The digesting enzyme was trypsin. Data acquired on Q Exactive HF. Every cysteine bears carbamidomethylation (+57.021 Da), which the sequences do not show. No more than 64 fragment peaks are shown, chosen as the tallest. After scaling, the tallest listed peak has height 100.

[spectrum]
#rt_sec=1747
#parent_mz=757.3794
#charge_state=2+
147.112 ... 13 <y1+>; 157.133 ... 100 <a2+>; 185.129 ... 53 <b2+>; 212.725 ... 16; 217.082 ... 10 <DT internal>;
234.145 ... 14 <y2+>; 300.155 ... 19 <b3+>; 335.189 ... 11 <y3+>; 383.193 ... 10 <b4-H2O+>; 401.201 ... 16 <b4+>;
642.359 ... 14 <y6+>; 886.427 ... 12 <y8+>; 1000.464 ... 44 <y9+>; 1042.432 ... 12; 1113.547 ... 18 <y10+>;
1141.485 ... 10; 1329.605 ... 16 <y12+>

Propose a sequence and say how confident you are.
ALDTLNDEGHLTSK - very high